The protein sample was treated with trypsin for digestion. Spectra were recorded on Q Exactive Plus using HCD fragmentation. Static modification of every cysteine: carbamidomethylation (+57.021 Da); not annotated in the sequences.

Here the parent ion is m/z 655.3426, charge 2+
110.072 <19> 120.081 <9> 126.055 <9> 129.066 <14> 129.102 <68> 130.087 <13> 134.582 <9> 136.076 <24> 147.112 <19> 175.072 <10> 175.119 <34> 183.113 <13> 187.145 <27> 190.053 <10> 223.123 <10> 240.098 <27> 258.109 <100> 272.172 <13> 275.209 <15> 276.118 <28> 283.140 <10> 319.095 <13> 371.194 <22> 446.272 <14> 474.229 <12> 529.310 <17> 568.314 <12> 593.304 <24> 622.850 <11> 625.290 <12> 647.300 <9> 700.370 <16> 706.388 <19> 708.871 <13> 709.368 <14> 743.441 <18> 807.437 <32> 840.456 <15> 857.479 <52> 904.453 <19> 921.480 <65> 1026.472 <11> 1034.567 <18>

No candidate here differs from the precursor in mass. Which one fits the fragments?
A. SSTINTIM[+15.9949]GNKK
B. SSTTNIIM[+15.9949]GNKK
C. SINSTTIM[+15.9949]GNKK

Best fit: A
b and y ions with a match: 11 for A, 9 for B and 6 for C.

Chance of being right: 99%
Fragment ions:
ion	m/z
y1-H2O	129.102
y1-NH3	130.087
y1	147.112
b2	175.072
b3-H2O	258.109
y2	275.209
b3	276.118
b4-H2O	371.194
y4	446.272
y5-CH4SO	529.310
y10(2+)	568.314
y5	593.304
y6	706.388
y7-CH4SO	743.441
y7	807.437
y8-CH4SO	857.479
y8-NH3	904.453
y8	921.480
y9	1034.567